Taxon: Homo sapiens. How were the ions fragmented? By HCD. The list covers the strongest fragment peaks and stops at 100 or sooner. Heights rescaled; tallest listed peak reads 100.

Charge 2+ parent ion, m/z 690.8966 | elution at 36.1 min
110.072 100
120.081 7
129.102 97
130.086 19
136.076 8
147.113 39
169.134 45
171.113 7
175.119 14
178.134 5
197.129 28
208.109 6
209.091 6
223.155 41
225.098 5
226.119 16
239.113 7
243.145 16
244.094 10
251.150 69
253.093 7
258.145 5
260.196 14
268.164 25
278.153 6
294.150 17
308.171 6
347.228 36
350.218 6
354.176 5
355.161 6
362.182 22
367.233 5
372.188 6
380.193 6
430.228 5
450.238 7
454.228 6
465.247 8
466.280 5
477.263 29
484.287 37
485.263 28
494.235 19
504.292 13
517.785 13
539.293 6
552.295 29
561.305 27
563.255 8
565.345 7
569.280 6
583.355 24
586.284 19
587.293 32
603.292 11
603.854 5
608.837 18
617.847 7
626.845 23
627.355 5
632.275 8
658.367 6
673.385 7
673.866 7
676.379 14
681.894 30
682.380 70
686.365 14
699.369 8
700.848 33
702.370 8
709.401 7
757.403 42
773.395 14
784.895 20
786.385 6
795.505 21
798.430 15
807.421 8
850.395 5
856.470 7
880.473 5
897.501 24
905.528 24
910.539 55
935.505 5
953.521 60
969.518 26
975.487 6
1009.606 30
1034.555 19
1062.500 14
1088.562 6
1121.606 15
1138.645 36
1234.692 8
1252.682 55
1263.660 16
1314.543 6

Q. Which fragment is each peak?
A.
y(1) +K 147.113
y(2) +L 260.196
y(3) +S 347.228
y(4) +H 484.287
y(5) +V 583.355
y(7) +LV 795.505
y(8) +D 910.539
y(9) +V 1009.606
y(10) +E 1138.645
y(11) +N 1252.682
y(11) 2+ 626.845
b(2) +KN 243.145
b(3) +E 372.188
b(5) +VD 586.284
b(6) +L 699.369
b(7) +V 798.430
b(8) +V 897.501
b(9) +H 1034.555
b(9) 2+ 517.785
b(10) +S 1121.606
b(10) 2+ 561.305
b(11) +L 1234.692
b(11) 2+ 617.847
y(1)-H2O 129.102
y(1)-NH3 130.086
y(4)-H2O 466.280
y(5)-H2O 565.345
b(2)-NH3 226.119
b(3)-H2O 354.176
b(3)-NH3 355.161
b(4)-NH3 454.228
b(8)-NH3 880.473
b(10)-H2O 2+ 552.295
b(11)-H2O 2+ 608.837
precursor-H2O 2+ 681.894
precursor-NH3 2+ 682.380
HS internal 225.098
NE internal 244.094
imm(H) 110.072

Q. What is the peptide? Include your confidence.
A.
- KNEVDLVVHSLK: 99%

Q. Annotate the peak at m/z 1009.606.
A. The peak at m/z 1009.606 comes from y(9), that is, the last 9 residues (VDLVVHSLK), charge 1+.

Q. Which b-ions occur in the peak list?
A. b2, b3, b5, b6, b7, b8, b9, b10 and b11.

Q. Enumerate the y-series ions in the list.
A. y1, y2, y3, y4, y5, y7, y8, y9, y10 and y11.

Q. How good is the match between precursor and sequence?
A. We calculate m/z 690.8959, so the error is +1.0 ppm.